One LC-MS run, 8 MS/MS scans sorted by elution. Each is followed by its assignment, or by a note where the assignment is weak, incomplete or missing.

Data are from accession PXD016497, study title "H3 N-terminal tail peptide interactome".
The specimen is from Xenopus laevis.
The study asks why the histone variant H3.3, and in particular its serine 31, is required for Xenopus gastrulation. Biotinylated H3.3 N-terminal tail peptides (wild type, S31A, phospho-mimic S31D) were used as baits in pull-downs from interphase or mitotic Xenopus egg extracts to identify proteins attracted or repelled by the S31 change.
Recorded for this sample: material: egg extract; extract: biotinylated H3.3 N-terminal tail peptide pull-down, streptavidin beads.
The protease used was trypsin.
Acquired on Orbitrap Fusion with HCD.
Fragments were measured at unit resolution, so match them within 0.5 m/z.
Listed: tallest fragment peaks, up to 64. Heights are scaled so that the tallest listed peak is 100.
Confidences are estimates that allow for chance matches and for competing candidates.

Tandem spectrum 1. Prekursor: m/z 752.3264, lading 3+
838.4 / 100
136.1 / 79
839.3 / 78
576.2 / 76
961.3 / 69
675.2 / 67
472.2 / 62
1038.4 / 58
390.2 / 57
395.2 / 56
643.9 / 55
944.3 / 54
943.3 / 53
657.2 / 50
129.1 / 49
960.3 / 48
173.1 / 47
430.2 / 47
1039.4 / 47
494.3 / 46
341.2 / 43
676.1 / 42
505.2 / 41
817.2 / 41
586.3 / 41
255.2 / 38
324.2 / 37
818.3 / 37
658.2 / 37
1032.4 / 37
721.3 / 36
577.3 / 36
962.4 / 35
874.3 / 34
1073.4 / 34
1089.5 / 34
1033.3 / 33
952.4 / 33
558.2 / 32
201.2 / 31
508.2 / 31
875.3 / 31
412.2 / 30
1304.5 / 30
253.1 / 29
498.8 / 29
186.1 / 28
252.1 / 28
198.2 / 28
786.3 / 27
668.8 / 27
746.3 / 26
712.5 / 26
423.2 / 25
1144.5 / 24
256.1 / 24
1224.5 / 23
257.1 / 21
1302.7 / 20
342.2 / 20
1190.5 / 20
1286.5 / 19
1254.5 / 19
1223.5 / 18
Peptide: YEHSGDGAGSAGQSLYVAN(+0.98)HAY
Estimated confidence: confident, 99%
Explained intensity: 42%
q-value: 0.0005
What each peak is:
838.4 / 100 y7
136.1 / 79 immonium Y
839.3 / 78 unknown
576.2 / 76 y5
961.3 / 69 b10
675.2 / 67 y6
472.2 / 62 unknown
1038.4 / 58 y9
390.2 / 57 y3
395.2 / 56 unknown
643.9 / 55 unknown
944.3 / 54 unknown
943.3 / 53 b10-H2O
657.2 / 50 y6-H2O
129.1 / 49 unknown
960.3 / 48 unknown
173.1 / 47 unknown
430.2 / 47 b3
1039.4 / 47 y9 13C
494.3 / 46 unknown
341.2 / 43 unknown
676.1 / 42 unknown
505.2 / 41 y4
817.2 / 41 b8
586.3 / 41 unknown
255.2 / 38 unknown
324.2 / 37 unknown
818.3 / 37 unknown
658.2 / 37 unknown
1032.4 / 37 b11
721.3 / 36 unknown
577.3 / 36 y5 13C
962.4 / 35 b10 13C
874.3 / 34 b9
1073.4 / 34 unknown
1089.5 / 34 unknown
1033.3 / 33 unknown
952.4 / 33 unknown
558.2 / 32 y5-H2O
201.2 / 31 unknown
508.2 / 31 unknown
875.3 / 31 unknown
412.2 / 30 unknown
1304.5 / 30 b14
253.1 / 29 y2
498.8 / 29 unknown
186.1 / 28 unknown
252.1 / 28 unknown
198.2 / 28 unknown
786.3 / 27 unknown
668.8 / 27 unknown
746.3 / 26 unknown
712.5 / 26 unknown
423.2 / 25 unknown
1144.5 / 24 unknown
256.1 / 24 unknown
1224.5 / 23 unknown
257.1 / 21 unknown
1302.7 / 20 unknown
342.2 / 20 unknown
1190.5 / 20 unknown
1286.5 / 19 b14-H2O
1254.5 / 19 unknown
1223.5 / 18 y11

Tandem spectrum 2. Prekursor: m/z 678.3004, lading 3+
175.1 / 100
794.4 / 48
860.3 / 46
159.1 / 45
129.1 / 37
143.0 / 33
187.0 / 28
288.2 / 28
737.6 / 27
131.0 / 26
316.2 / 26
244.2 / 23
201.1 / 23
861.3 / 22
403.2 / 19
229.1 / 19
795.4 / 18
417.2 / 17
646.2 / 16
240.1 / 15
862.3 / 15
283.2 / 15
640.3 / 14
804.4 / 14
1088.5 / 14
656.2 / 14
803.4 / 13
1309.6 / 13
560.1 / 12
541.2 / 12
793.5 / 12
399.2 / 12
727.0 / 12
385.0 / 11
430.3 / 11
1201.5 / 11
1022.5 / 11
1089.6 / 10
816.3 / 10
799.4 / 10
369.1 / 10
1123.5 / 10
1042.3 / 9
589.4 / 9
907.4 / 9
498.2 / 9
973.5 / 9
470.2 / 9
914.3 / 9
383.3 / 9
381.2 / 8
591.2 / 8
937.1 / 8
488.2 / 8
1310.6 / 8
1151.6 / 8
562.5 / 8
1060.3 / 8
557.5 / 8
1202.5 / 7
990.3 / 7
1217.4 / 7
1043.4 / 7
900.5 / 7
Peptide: AATGEEVSAEDLGGADLHC(+31.99)R
Estimated confidence: fairly confident, 85%
Alternative assignments: none of these, doubtful, 15%
Explained intensity: 36%
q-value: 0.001
What each peak is:
175.1 / 100 y1
794.4 / 48 unknown
860.3 / 46 y8
159.1 / 45 unknown
129.1 / 37 unknown
143.0 / 33 b2
187.0 / 28 unknown
288.2 / 28 unknown
737.6 / 27 b16++ or y14++
131.0 / 26 unknown
316.2 / 26 unknown
244.2 / 23 b3
201.1 / 23 unknown
861.3 / 22 y8 13C
403.2 / 19 unknown
229.1 / 19 unknown
795.4 / 18 unknown
417.2 / 17 unknown
646.2 / 16 unknown
240.1 / 15 unknown
862.3 / 15 unknown
283.2 / 15 b4-H2O
640.3 / 14 b7-H2O
804.4 / 14 unknown
1088.5 / 14 y10
656.2 / 14 unknown
803.4 / 13 y7
1309.6 / 13 unknown
560.1 / 12 y4
541.2 / 12 b6-H2O
793.5 / 12 unknown
399.2 / 12 unknown
727.0 / 12 unknown
385.0 / 11 unknown
430.3 / 11 b5 or y12+++
1201.5 / 11 unknown
1022.5 / 11 unknown
1089.6 / 10 y10 13C
816.3 / 10 b9
799.4 / 10 unknown
369.1 / 10 unknown
1123.5 / 10 unknown
1042.3 / 9 unknown
589.4 / 9 unknown
907.4 / 9 unknown
498.2 / 9 unknown
973.5 / 9 y9
470.2 / 9 unknown
914.3 / 9 unknown
383.3 / 9 unknown
381.2 / 8 unknown
591.2 / 8 unknown
937.1 / 8 unknown
488.2 / 8 unknown
1310.6 / 8 unknown
1151.6 / 8 unknown
562.5 / 8 unknown
1060.3 / 8 b11
557.5 / 8 unknown
1202.5 / 7 unknown
990.3 / 7 unknown
1217.4 / 7 y11
1043.4 / 7 unknown
900.5 / 7 unknown

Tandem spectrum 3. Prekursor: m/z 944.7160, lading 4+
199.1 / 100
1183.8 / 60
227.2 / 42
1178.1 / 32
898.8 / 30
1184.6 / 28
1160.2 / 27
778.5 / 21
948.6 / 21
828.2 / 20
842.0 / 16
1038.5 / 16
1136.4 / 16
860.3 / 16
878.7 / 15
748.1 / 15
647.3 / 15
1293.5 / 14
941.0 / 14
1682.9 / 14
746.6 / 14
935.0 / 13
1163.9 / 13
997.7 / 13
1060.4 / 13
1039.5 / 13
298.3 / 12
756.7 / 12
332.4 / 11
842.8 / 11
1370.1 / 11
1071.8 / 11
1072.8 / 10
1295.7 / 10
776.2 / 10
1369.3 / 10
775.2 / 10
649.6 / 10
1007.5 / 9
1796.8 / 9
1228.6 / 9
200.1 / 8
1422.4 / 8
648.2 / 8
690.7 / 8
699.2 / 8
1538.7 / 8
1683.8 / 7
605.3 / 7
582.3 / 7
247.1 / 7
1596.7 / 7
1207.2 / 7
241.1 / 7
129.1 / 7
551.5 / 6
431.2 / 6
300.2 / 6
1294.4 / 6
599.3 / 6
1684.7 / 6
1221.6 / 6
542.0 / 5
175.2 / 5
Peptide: LIAASSRPNQPNAEGQFVVLSSSQSEESDVGEEGKK picked at isotope +1
Estimated confidence: leaning, 70%
Alternative assignments: LIAASSRPNQPNAEGQFVVLSSSQ(+0.98)SEESDVGEEGKK, doubtful, 15%; none of these, doubtful, 15%
Protein match: DCC-interacting protein 13-alpha (appl1.L, Q6P9I3)
Protein's organism: Xenopus laevis
What each peak is for the leading candidate:
199.1 / 100 a2
1183.8 / 60 y34+++
227.2 / 42 b2
1178.1 / 32 unknown
898.8 / 30 y17++
1184.6 / 28 unknown
1160.2 / 27 y33+++
778.5 / 21 b8-H2O
948.6 / 21 y9
828.2 / 20 unknown
842.0 / 16 y16++
1038.5 / 16 b10
1136.4 / 16 y32+++
860.3 / 16 unknown
878.7 / 15 unknown
748.1 / 15 unknown
647.3 / 15 y6
1293.5 / 14 y12
941.0 / 14 b18++
1682.9 / 14 y16
746.6 / 14 y7
935.0 / 13 unknown
1163.9 / 13 y22++
997.7 / 13 y19++
1060.4 / 13 y10-NH3
1039.5 / 13 b10 13C
298.3 / 12 b3
756.7 / 12 unknown
332.4 / 11 y3
842.8 / 11 unknown
1370.1 / 11 unknown
1071.8 / 11 unknown
1072.8 / 10 unknown
1295.7 / 10 unknown
776.2 / 10 y22+++
1369.3 / 10 y26++
775.2 / 10 unknown
649.6 / 10 unknown
1007.5 / 9 unknown
1796.8 / 9 unknown
1228.6 / 9 unknown
200.1 / 8 unknown
1422.4 / 8 unknown
648.2 / 8 y6 13C
690.7 / 8 unknown
699.2 / 8 b7
1538.7 / 8 y29++
1683.8 / 7 y16 13C
605.3 / 7 unknown
582.3 / 7 unknown
247.1 / 7 unknown
1596.7 / 7 unknown
1207.2 / 7 unknown
241.1 / 7 unknown
129.1 / 7 y1-H2O
551.5 / 6 unknown
431.2 / 6 y8++
300.2 / 6 unknown
1294.4 / 6 y12 13C
599.3 / 6 unknown
1684.7 / 6 unknown
1221.6 / 6 unknown
542.0 / 5 unknown
175.2 / 5 unknown

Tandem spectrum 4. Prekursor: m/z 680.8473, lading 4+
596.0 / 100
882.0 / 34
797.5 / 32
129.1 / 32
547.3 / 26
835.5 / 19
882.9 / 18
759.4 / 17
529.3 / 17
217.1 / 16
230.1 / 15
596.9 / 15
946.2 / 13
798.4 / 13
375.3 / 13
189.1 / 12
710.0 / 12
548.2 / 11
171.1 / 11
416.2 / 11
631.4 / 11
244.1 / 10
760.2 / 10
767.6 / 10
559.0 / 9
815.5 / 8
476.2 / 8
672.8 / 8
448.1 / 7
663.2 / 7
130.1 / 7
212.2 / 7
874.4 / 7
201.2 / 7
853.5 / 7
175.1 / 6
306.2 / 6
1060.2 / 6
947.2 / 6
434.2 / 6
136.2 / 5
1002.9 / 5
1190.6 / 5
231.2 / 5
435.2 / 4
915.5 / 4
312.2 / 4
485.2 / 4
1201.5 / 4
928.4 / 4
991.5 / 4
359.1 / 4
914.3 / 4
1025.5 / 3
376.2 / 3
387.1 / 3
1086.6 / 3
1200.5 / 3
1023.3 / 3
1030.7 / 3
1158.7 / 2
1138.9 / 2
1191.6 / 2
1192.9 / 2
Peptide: TDINSANLKGGDDLDPNYVLSSRVR picked at isotope +1
Estimated confidence: confident, 98%
Explained intensity: 48%
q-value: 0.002
What each peak is:
596.0 / 100 y10++
882.0 / 34 y16++
797.5 / 32 y22+++
129.1 / 32 unknown
547.3 / 26 y9++
835.5 / 19 y23+++
882.9 / 18 unknown
759.4 / 17 unknown
529.3 / 17 unknown
217.1 / 16 b2
230.1 / 15 unknown
596.9 / 15 unknown
946.2 / 13 y17++
798.4 / 13 unknown
375.3 / 13 unknown
189.1 / 12 a2
710.0 / 12 y12++
548.2 / 11 unknown
171.1 / 11 unknown
416.2 / 11 a4
631.4 / 11 y17+++
244.1 / 10 unknown
760.2 / 10 unknown
767.6 / 10 y13++
559.0 / 9 unknown
815.5 / 8 unknown
476.2 / 8 unknown
672.8 / 8 unknown
448.1 / 7 unknown
663.2 / 7 unknown
130.1 / 7 unknown
212.2 / 7 unknown
874.4 / 7 unknown
201.2 / 7 unknown
853.5 / 7 y15++
175.1 / 6 y1
306.2 / 6 unknown
1060.2 / 6 unknown
947.2 / 6 unknown
434.2 / 6 unknown
136.2 / 5 immonium Y
1002.9 / 5 unknown
1190.6 / 5 y10
231.2 / 5 unknown
435.2 / 4 unknown
915.5 / 4 unknown
312.2 / 4 b3-H2O
485.2 / 4 unknown
1201.5 / 4 unknown
928.4 / 4 unknown
991.5 / 4 unknown
359.1 / 4 unknown
914.3 / 4 unknown
1025.5 / 3 unknown
376.2 / 3 unknown
387.1 / 3 unknown
1086.6 / 3 unknown
1200.5 / 3 unknown
1023.3 / 3 unknown
1030.7 / 3 unknown
1158.7 / 2 unknown
1138.9 / 2 y21++
1191.6 / 2 y10 13C
1192.9 / 2 unknown

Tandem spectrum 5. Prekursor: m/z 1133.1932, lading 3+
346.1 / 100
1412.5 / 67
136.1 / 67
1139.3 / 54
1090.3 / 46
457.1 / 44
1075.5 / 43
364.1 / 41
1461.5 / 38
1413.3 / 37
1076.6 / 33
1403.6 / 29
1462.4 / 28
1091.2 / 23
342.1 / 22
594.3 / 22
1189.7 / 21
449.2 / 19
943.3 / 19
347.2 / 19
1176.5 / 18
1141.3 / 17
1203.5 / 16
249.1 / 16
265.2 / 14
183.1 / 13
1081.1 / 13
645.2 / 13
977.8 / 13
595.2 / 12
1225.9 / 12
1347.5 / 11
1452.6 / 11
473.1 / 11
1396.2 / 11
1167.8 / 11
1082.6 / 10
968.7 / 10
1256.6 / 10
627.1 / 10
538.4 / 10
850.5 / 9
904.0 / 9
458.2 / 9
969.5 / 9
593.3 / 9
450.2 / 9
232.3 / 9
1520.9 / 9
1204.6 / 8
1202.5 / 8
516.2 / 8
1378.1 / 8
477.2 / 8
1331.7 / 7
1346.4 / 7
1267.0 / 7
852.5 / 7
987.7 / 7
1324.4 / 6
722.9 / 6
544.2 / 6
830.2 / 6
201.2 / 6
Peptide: VTYIPDEMATPQS(+79.97)PSQQLQQPQQQHPQGR
Estimated confidence: leaning, 80%
Alternative assignments: VTYIPDEMAT(+79.97)PQSPSQQLQQPQQQHPQGR, doubtful, 5%; VTYIPDEMATPQSPS(+79.97)QQLQQPQQQHPQGR, doubtful, 5%
What each peak is for the leading candidate:
346.1 / 100 b3-H2O
1412.5 / 67 y24++
136.1 / 67 immonium Y
1139.3 / 54 y19++
1090.3 / 46 y18++
457.1 / 44 y4
1075.5 / 43 y9
364.1 / 41 b3
1461.5 / 38 y25++
1413.3 / 37 unknown
1076.6 / 33 y9 13C
1403.6 / 29 y24-H2O++
1462.4 / 28 unknown
1091.2 / 23 unknown
342.1 / 22 y3-H2O
594.3 / 22 y5
1189.7 / 21 y20++
449.2 / 19 a4
943.3 / 19 y16++
347.2 / 19 unknown
1176.5 / 18 unknown
1141.3 / 17 unknown
1203.5 / 16 y10
249.1 / 16 unknown
265.2 / 14 unknown
183.1 / 13 b2-H2O
1081.1 / 13 unknown
645.2 / 13 unknown
977.8 / 13 b17++ or y17-H3PO4++
595.2 / 12 unknown
1225.9 / 12 b22-H3PO4++
1347.5 / 11 unknown
1452.6 / 11 unknown
473.1 / 11 unknown
1396.2 / 11 unknown
1167.8 / 11 unknown
1082.6 / 10 unknown
968.7 / 10 unknown
1256.6 / 10 unknown
627.1 / 10 unknown
538.4 / 10 y9++
850.5 / 9 y7
904.0 / 9 y23+++
458.2 / 9 y4 13C
969.5 / 9 unknown
593.3 / 9 unknown
450.2 / 9 unknown
232.3 / 9 y2
1520.9 / 9 unknown
1204.6 / 8 y10 13C
1202.5 / 8 unknown
516.2 / 8 unknown
1378.1 / 8 unknown
477.2 / 8 b4
1331.7 / 7 y11
1346.4 / 7 unknown
1267.0 / 7 unknown
852.5 / 7 unknown
987.7 / 7 unknown
1324.4 / 6 unknown
722.9 / 6 y12++
544.2 / 6 unknown
830.2 / 6 unknown
201.2 / 6 b2

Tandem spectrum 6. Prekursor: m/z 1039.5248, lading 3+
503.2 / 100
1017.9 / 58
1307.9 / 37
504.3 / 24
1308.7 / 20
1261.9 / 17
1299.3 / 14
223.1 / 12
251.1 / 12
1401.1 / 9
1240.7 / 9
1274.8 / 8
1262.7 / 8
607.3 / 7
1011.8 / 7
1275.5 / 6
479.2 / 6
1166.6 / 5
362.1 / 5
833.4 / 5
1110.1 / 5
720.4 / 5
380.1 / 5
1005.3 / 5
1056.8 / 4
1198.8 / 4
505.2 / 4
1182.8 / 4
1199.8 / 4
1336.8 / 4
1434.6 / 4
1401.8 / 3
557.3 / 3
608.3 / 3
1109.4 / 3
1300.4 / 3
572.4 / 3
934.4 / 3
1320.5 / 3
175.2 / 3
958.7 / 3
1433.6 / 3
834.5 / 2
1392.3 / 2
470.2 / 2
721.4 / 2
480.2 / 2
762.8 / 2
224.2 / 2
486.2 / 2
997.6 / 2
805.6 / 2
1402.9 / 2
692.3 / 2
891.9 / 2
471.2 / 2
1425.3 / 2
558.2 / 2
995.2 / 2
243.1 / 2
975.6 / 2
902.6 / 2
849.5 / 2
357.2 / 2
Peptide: unidentified

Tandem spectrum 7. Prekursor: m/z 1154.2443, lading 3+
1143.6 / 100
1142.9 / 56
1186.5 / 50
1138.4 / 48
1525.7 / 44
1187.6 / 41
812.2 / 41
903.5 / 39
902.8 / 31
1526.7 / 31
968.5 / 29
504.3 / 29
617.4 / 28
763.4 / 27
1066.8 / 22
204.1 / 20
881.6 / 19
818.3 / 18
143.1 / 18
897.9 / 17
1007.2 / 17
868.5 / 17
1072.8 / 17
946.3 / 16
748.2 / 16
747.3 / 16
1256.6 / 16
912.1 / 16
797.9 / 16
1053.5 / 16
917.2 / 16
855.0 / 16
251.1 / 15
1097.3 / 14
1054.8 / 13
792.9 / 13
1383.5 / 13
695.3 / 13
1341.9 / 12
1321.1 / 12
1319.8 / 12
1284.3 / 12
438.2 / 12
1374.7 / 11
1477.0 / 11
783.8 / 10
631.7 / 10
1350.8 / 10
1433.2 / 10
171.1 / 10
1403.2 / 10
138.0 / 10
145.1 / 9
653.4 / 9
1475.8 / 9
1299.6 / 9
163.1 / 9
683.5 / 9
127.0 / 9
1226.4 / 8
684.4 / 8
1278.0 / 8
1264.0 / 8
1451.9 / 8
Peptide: AVLGNKEHQSEN(+0.98)GQEISLPELPSGQTVIGQDGK
Estimated confidence: tentative, 55%
Alternative assignments: AVLGN(+0.98)KEHQSENGQEISLPELPSGQTVIGQDGK, doubtful, 15%; AVLGNKEHQ(+0.98)SENGQEISLPELPSGQTVIGQDGK, doubtful, 10%; AVLGNKEHQSENGQ(+0.98)EISLPELPSGQTVIGQDGK, doubtful, 5%; none of these, doubtful, 15%
What each peak is for the leading candidate:
1143.6 / 100 unknown
1142.9 / 56 unknown
1186.5 / 50 y12
1138.4 / 48 b21++
1525.7 / 44 y15
1187.6 / 41 y12 13C
812.2 / 41 b15++
903.5 / 39 unknown
902.8 / 31 unknown
1526.7 / 31 y15 13C
968.5 / 29 b18++
504.3 / 29 y5
617.4 / 28 y6
763.4 / 27 y15++
1066.8 / 22 unknown
204.1 / 20 y2
881.6 / 19 unknown
818.3 / 18 unknown
143.1 / 18 a2
897.9 / 17 unknown
1007.2 / 17 unknown
868.5 / 17 b16++
1072.8 / 17 unknown
946.3 / 16 unknown
748.2 / 16 unknown
747.3 / 16 b14++
1256.6 / 16 unknown
912.1 / 16 b17++
797.9 / 16 unknown
1053.5 / 16 unknown
917.2 / 16 y26+++
855.0 / 16 unknown
251.1 / 15 unknown
1097.3 / 14 unknown
1054.8 / 13 unknown
792.9 / 13 unknown
1383.5 / 13 unknown
695.3 / 13 b7-NH3
1341.9 / 12 unknown
1321.1 / 12 unknown
1319.8 / 12 unknown
1284.3 / 12 unknown
438.2 / 12 b5-NH3
1374.7 / 11 unknown
1477.0 / 11 unknown
783.8 / 10 unknown
631.7 / 10 unknown
1350.8 / 10 unknown
1433.2 / 10 unknown
171.1 / 10 b2
1403.2 / 10 unknown
138.0 / 10 unknown
145.1 / 9 unknown
653.4 / 9 unknown
1475.8 / 9 unknown
1299.6 / 9 y13
163.1 / 9 unknown
683.5 / 9 b13++
127.0 / 9 unknown
1226.4 / 8 unknown
684.4 / 8 unknown
1278.0 / 8 unknown
1264.0 / 8 unknown
1451.9 / 8 unknown

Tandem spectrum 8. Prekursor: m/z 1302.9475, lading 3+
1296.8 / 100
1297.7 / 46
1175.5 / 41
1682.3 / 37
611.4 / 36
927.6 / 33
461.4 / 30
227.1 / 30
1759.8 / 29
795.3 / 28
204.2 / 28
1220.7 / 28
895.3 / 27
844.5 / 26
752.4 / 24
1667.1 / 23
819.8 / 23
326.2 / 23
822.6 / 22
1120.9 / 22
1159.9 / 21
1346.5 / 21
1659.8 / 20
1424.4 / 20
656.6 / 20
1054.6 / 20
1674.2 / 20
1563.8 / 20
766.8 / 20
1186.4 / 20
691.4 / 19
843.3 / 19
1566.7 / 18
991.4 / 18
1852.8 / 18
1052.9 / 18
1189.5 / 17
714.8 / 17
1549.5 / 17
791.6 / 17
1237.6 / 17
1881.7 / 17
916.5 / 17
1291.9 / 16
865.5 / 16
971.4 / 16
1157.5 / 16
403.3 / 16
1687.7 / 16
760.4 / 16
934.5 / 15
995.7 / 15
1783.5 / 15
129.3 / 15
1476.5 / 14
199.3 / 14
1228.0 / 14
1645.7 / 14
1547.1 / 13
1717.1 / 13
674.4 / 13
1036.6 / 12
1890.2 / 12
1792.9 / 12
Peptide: LLVSMCQGNRDENQNVNAQQAEQDAQRLYQAGEGK picked at isotope +1
Estimated confidence: doubtful, 35%
Alternative assignments: LLVSMCQGNRDENQ(+0.98)NVNAQQAEQDAQRLYQAGEGK, doubtful, 10%; LLVSMCQGNRDENQNVNAQQAEQ(+0.98)DAQRLYQAGEGK, doubtful, 5%; LLVSMCQGN(+0.98)RDENQNVNAQQAEQDAQRLYQAGEGK, doubtful, 5%; none of these, tentative, 45%
What each peak is for the leading candidate:
1296.8 / 100 precursor-H2O+++
1297.7 / 46 unknown
1175.5 / 41 unknown
1682.3 / 37 unknown
611.4 / 36 unknown
927.6 / 33 unknown
461.4 / 30 y5
227.1 / 30 b2
1759.8 / 29 unknown
795.3 / 28 unknown
204.2 / 28 y2
1220.7 / 28 y11
895.3 / 27 unknown
844.5 / 26 unknown
752.4 / 24 y7
1667.1 / 23 unknown
819.8 / 23 unknown
326.2 / 23 b3
822.6 / 22 unknown
1120.9 / 22 unknown
1159.9 / 21 y21++
1346.5 / 21 b12
1659.8 / 20 b29++
1424.4 / 20 unknown
656.6 / 20 unknown
1054.6 / 20 unknown
1674.2 / 20 unknown
1563.8 / 20 unknown
766.8 / 20 unknown
1186.4 / 20 unknown
691.4 / 19 unknown
843.3 / 19 unknown
1566.7 / 18 y28++
991.4 / 18 unknown
1852.8 / 18 unknown
1052.9 / 18 y19++
1189.5 / 17 a11
714.8 / 17 unknown
1549.5 / 17 unknown
791.6 / 17 unknown
1237.6 / 17 unknown
1881.7 / 17 unknown
916.5 / 17 unknown
1291.9 / 16 unknown
865.5 / 16 y8
971.4 / 16 unknown
1157.5 / 16 b21++
403.3 / 16 unknown
1687.7 / 16 unknown
760.4 / 16 unknown
934.5 / 15 unknown
995.7 / 15 unknown
1783.5 / 15 unknown
129.3 / 15 unknown
1476.5 / 14 unknown
199.3 / 14 a2
1228.0 / 14 unknown
1645.7 / 14 unknown
1547.1 / 13 unknown
1717.1 / 13 unknown
674.4 / 13 unknown
1036.6 / 12 unknown
1890.2 / 12 unknown
1792.9 / 12 unknown